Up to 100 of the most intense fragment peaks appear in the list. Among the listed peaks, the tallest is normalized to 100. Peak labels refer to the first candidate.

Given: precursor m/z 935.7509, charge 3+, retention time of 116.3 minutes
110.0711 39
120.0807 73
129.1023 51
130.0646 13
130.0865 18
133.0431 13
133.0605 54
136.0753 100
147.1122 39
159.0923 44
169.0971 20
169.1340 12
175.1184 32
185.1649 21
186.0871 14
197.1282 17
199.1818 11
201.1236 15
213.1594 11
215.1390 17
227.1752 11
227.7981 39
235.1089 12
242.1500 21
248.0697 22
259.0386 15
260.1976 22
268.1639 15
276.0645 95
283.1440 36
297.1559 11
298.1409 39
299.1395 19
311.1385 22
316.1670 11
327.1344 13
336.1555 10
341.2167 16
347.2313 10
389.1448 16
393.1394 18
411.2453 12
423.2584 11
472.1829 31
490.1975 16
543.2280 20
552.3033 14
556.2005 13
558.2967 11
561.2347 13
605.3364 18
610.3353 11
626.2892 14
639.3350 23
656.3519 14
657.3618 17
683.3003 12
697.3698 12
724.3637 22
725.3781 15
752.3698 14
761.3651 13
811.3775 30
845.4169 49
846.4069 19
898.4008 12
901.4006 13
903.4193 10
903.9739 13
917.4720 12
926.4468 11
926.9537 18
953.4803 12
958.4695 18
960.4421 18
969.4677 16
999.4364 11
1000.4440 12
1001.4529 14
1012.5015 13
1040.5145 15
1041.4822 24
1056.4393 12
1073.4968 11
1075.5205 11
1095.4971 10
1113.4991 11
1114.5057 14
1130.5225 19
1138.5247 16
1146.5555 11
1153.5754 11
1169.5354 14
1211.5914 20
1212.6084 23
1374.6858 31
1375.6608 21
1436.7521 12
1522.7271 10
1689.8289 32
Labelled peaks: 147.11 -> y1, 260.20 -> y2, 423.26 -> y3, 552.30 -> y4, 1211.59 -> y9, 1374.69 -> y10, 761.37 -> y11(2+), 1689.83 -> y13, 845.42 -> y13(2+), 1041.48 -> y16(2+), 276.06 -> b2, 389.14 -> b3, 490.20 -> b4, 561.23 -> b5, 129.10 -> y1-H2O, 130.09 -> y1-NH3, 752.37 -> y11-H2O(2+), 1114.51 -> y17-NH3(2+), 472.18 -> b4-H2O, 543.23 -> b5-H2O, 248.07 -> a2, 316.17 -> int. PAF, 336.16 -> int. TAY, 393.14 -> int. YND, 556.20 -> int. YYND, 120.08 -> immonium F, 133.04 -> immonium C(cam), 136.08 -> immonium Y
Hits:
1. DC[Carbamidomethyl]LTAYYNDPAFYEEC[Carbamidomethyl]KLEYLK | very high
Elemental formula: C127H181N27O41S2
Monoisotopic mass: 2804.2350 Da
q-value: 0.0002
Residues the ladder does not order: D1-C2, Y7-D9, P10-A11, E14-L18

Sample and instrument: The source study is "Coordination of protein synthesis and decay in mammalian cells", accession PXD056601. Derived from Mus musculus. Peptides were produced with trypsin as the protease. Spectra from Orbitrap Exploris 480, fragmentation method HCD.